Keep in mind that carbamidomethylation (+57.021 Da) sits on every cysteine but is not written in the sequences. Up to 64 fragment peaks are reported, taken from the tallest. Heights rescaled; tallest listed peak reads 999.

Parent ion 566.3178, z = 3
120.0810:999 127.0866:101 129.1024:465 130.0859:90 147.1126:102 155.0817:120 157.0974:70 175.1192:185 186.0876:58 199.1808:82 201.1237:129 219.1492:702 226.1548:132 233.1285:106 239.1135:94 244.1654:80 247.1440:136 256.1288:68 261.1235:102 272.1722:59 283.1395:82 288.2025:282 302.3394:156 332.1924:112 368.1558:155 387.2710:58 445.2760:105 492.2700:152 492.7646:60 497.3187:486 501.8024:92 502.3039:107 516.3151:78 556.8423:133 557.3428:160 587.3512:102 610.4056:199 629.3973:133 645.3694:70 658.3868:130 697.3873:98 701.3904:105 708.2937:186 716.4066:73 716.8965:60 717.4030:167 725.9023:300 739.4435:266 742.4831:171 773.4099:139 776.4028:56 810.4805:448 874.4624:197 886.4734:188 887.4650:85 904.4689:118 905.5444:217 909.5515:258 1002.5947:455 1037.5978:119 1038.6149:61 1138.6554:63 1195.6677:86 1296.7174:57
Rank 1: VFGPTGTQVAELPRPK - secure, 99%
Modified residues: none | Chemical formula: C77H125N21O22 | Calculated mass: 1695.9308 Da | Precursor error: +0.5 ppm | Backbone bonds with an ion: 13 of 15 | Measured neutral mass: 1695.932 Da | Order taken from the database: V1-F2, P13-R14
Peak annotations:
120.0810 999 immonium F
127.0866 101 int(GP-CO)
129.1024 465 y(1)-H2O
130.0859 90 y(1)-NH3
147.1126 102 y(1)
155.0817 120 int(GP)
157.0974 70 n/a
175.1192 185 n/a
186.0876 58 n/a
199.1808 82 n/a
201.1237 129 n/a
219.1492 702 a(2)
226.1548 132 y(2)-H2O
233.1285 106 n/a
239.1135 94 n/a
244.1654 80 y(2)
247.1440 136 b(2)
256.1288 68 int(GPT)
261.1235 102 n/a
272.1722 59 n/a
283.1395 82 n/a
288.2025 282 n/a
302.3394 156 n/a
332.1924 112 n/a
368.1558 155 n/a
387.2710 58 n/a
445.2760 105 n/a
492.2700 152 n/a
492.7646 60 n/a
497.3187 486 y(4)
501.8024 92 n/a
502.3039 107 n/a
516.3151 78 n/a
556.8423 133 n/a
557.3428 160 n/a
587.3512 102 n/a
610.4056 199 y(5)
629.3973 133 n/a
645.3694 70 n/a
658.3868 130 n/a
697.3873 98 y(13)(2+)
701.3904 105 n/a
708.2937 186 n/a
716.4066 73 n/a
716.8965 60 y(14)-H2O(2+)
717.4030 167 n/a
725.9023 300 y(14)(2+)
739.4435 266 y(6)
742.4831 171 n/a
773.4099 139 n/a
776.4028 56 n/a
810.4805 448 y(7)
874.4624 197 n/a
886.4734 188 n/a
887.4650 85 b(9)
904.4689 118 n/a
905.5444 217 n/a
909.5515 258 y(8)
1002.5947 455 n/a
1037.5978 119 y(9)
1038.6149 61 n/a
1138.6554 63 y(10)
1195.6677 86 y(11)
1296.7174 57 y(12)

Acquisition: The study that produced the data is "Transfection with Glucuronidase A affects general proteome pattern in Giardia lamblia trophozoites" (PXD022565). This one is from Giardia duodenalis assemblage B. Experimental condition: strain: WBC6; material: trophozoites; genotype: wild type (untransfected); medium: modified TYI-S-33. Digestion enzyme: trypsin. Instrument: Q Exactive HF, HCD.